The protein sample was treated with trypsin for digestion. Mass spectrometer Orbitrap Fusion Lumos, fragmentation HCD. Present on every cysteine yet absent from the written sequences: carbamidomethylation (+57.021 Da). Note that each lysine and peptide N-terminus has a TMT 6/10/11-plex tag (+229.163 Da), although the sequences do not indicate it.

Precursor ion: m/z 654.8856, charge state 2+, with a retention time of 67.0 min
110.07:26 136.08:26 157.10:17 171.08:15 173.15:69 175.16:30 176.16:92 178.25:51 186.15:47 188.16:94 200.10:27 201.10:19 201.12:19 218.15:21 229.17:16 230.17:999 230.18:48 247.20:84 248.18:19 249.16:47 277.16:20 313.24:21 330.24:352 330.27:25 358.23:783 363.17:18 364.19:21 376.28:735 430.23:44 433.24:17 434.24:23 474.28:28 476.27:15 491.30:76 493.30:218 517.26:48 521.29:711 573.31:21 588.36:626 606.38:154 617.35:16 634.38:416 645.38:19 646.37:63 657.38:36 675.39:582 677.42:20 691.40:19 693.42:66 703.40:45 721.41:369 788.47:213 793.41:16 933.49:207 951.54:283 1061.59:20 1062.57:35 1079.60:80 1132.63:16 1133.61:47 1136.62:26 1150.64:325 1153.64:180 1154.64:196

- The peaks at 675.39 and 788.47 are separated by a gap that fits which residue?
  The step is 113.08; leucine or isoleucine (L/I) has residue mass 113.08 and matches it.

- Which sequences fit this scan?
  QYISPDK
Confidence in the match: 99%
Other candidates: nothing close

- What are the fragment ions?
  136.08 is imm. Y, 201.12 is int(IS), 230.17 is intact tag, 249.16 is int(YI-CO), 277.16 is int(YI), 330.24 is a1, 358.23 is b1, 364.19 is int(YIS), 376.28 is y1, 474.28 is y2-NH3, 476.27 is y6²⁺, 491.30 is y2, 493.30 is a2, 521.29 is b2, 588.36 is y3, 606.38 is a3, 617.35 is b3-NH3, 634.38 is b3, 646.37 is precursor-NH3²⁺, 657.38 is y4-H2O, 675.39 is y4, 693.42 is a4, 703.40 is b4-H2O, 721.41 is b4, 788.47 is y5, 933.49 is b6, 951.54 is y6

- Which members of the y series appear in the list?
  y1, y2, y3, y4, y5 and y6.

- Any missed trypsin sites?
  None present.

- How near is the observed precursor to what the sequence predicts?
  Against the calculated m/z of 654.8818, the error is +5.8 ppm.